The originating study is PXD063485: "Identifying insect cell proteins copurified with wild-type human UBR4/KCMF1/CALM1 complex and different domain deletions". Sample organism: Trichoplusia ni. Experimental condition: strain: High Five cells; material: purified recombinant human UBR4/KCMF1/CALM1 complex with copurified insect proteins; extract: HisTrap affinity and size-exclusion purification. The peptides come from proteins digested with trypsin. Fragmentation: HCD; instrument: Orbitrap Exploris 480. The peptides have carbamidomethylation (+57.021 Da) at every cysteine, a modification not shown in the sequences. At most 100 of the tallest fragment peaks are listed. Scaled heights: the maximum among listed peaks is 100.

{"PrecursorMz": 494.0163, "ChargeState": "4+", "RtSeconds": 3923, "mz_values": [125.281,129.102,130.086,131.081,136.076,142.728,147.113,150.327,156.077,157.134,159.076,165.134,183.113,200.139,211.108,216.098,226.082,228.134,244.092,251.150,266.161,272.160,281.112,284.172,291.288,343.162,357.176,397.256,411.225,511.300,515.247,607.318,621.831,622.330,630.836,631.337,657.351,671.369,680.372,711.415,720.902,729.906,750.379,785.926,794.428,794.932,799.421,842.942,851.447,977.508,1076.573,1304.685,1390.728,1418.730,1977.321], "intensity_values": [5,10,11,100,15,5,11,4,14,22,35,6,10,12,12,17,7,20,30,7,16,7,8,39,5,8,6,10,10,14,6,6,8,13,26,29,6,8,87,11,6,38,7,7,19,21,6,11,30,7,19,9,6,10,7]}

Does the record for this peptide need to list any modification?
Modifications to report: none.

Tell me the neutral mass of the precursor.
The calculation (m/z − 1.00728) × 4 returns 1972.036 Da.

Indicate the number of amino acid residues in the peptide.
Number of residues: 17.

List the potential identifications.
1) SAINEVVTREYTVNLHK - firm, 99%

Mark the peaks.
| m/z | ion |
|---|---|
| 131.081 | a2 |
| 680.372 | y11++ |
| 284.172 | y2 |
| 729.906 | y12++ |
| 159.076 | b2 |
| 851.447 | y14++ |
| 244.092 | int(NE) |
| 631.337 | y10++ isotope |
| 630.836 | y10++ |
| 794.932 | y13++ isotope |
| 228.134 | int(IN) |
| 794.428 | y13++ |
| 216.098 | int(NE-CO) |
| 266.161 | y2-H2O |
| 136.076 | imm Y |
| 511.300 | y4 |
| 622.330 | y10-NH3++ |
| 200.139 | int(IN-CO) |
| 842.942 | y14-NH3++ |
| 711.415 | y6 |
| 130.086 | y1-NH3 |
| 147.113 | y1 |
| 397.256 | y3 |
| 129.102 | y1-H2O |
| 671.369 | y11-H2O++ |
| 343.162 | int(NEV) |
| 621.831 | y10-H2O++ |
| 272.160 | b3 |
| 226.082 | int(NE-H2O) |
| 251.150 | int(LH) |
| 720.902 | y12-H2O++ |
| 357.176 | int(INE) |
| 515.247 | b5 |

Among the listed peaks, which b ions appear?
b2, b3 and b5.

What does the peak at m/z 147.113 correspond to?
The peak at m/z 147.113 is assigned to y1, which represents the last residue (K), charge 1+.